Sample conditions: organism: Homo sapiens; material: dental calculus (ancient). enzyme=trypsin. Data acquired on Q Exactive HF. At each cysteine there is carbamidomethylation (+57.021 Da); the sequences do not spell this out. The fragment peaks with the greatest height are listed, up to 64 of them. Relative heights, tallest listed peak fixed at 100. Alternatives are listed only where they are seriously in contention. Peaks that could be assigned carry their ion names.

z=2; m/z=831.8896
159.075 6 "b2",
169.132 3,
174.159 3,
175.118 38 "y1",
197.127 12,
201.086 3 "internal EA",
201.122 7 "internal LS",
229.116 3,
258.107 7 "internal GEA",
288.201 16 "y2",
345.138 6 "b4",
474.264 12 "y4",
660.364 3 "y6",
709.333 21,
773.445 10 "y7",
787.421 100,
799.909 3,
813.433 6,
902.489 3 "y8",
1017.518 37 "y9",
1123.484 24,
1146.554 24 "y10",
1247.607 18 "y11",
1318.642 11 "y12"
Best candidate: ASGEATEDELSVGEIR
How sure: 0.90
PTMs: none
Molecular formula: C67H111N19O30
Calculated monoisotopic mass: 1661.7744 Da
Intensity explained: 53%
Bond coverage: 11 of 15
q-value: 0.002
Neutral mass: 1661.765 Da
Stretches of unproven order: A1-S2, G3-E4, S11-V12, G13-E14